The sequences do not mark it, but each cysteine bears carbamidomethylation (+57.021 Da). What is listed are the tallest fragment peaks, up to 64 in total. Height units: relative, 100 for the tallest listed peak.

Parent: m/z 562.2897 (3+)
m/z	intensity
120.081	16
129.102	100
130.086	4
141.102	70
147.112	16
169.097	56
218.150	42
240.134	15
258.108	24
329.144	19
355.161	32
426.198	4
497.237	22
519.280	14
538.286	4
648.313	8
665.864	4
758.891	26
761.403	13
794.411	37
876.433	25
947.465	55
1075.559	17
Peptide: PAADAALKADLEATEAK
Confidence: good, 90%
Chemical formula: C72H121N19O27 | Matched intensity: 97% | Organism: Pseudomonas putida | Termini: one end was not made by the enzyme
Ion assignments: 129.10 is y1-18 | 130.09 is y1-17 | 141.10 is a2 | 147.11 is y1 | 169.10 is b2 | 218.15 is y2 | 240.13 is b3 | 258.11 is int(AAD) | 329.14 is int(AADA) | 355.16 is b4 | 426.20 is b5 | 497.24 is b6 | 519.28 is y5 | 538.29 is y10^2 | 648.31 is y6 | 665.86 is y13^2 | 758.89 is y15^2 | 761.40 is y7 | 794.41 is y16^2 | 876.43 is y8 | 947.47 is y9 | 1075.56 is y10

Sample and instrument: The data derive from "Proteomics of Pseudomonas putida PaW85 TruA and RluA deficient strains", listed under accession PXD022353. Sample origin: Pseudomonas putida KT2440. Conditions of this sample: strain: PaW85 (KT2440 isogenic); material: whole cells; genotype: truA deletion; medium: M9 glucose + casamino acids; time: mid-log phase. Proteolysis was carried out with trypsin. The experiment used LTQ Orbitrap XL as its mass spectrometer.